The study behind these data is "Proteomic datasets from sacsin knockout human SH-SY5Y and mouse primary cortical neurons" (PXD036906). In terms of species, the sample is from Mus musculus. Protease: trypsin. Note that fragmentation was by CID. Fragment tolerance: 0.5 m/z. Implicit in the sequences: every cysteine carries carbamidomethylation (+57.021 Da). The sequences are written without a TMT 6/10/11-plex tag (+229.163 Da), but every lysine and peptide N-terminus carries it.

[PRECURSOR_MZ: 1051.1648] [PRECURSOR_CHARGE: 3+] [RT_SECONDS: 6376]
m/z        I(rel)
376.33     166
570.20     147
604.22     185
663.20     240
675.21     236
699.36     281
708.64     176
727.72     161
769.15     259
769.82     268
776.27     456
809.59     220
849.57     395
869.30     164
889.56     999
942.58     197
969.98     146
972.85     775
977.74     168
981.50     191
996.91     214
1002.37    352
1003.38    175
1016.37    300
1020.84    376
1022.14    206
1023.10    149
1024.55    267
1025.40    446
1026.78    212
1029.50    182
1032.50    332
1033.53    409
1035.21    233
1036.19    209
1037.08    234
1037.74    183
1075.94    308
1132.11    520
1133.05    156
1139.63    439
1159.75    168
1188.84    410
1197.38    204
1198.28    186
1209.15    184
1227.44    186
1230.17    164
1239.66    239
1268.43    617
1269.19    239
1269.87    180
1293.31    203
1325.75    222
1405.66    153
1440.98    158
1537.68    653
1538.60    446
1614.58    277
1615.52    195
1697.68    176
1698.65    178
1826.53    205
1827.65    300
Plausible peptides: {"PVASDSTYFAWCPDGEHILTATCAPR": "secure"}
Formula: C136[13C]4H208N35[15N]O43S2; Calculated mass: 3150.4742 Da; Mass error: -0.5 ppm; Intensity explained: 55%; Bonds covered: 12 of 25; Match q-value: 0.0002; Protein match: Eukaryotic translation initiation factor 2A (Eif2a, Q8BJW6); Residues: 355-380; Protein's organism: Mus musculus; Precursor neutral mass: 3150.473 Da
Identified fragments: 570.20 y10++, 604.22 y5, 663.20 y12++, 675.21 y6, 699.36 b5, 769.82 y14++, 776.27 y7, 849.57 y15++, 869.30 b7-H2O, 889.56 y8, 977.74 y17++, 1002.37 y9, 1003.38 y9 13C, 1032.50 b8-H2O, 1075.94 b17++, 1132.11 b18++, 1139.63 y10, 1188.84 b19++, 1197.38 b9, 1198.28 b9 13C, 1227.44 y21++, 1230.17 b20-H2O++, 1268.43 y11 or b10, 1440.98 b24++, 1537.68 y14, 1538.60 y14 13C, 1614.58 b12, 1615.52 b12 13C, 1697.68 y15, 1698.65 y15 13C, 1826.53 b14